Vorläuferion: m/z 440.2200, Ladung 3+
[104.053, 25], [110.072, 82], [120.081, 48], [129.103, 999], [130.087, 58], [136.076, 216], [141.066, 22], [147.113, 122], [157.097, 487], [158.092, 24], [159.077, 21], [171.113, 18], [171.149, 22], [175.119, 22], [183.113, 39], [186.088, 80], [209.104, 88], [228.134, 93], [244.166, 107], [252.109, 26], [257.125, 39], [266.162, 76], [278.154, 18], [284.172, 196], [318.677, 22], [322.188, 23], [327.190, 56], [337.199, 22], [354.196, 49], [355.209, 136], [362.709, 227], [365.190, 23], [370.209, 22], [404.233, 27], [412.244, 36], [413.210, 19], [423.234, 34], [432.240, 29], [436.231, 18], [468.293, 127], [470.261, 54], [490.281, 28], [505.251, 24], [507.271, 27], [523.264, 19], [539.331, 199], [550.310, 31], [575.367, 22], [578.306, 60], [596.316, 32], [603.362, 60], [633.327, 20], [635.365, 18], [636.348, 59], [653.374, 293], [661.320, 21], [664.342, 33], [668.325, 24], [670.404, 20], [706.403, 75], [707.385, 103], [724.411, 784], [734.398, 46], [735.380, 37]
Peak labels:
147.113 y1+ +K
244.166 y2+ +P
470.261 y4+ +PE
633.327 y5+ +Y
252.109 b2+ +HN
365.190 b3+ +L
436.231 b4+ +A
523.264 b5+ +S
129.103 y1-H2O+
130.087 y1-NH3+
505.251 b5-H2O+
337.199 a3+
110.072 immonium H
136.076 immonium Y
Potential peptides:
* HNLASYYPEPK (90%)
Mods: none
Molecular formula: C61H87N15O18
Monoisotopic mass: 1317.6354 Da
Mass error: +2.1 ppm
Share of listed intensity explained: 30%
Bonds covered: 8 of 10
Organism: Homo sapiens

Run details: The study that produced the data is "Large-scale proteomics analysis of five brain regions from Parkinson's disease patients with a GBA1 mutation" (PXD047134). The sample was taken from Homo sapiens. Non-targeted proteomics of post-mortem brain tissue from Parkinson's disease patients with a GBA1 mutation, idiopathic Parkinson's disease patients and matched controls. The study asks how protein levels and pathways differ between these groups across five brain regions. The protease used was trypsin. Which instrument and fragmentation? Q Exactive HF and HCD.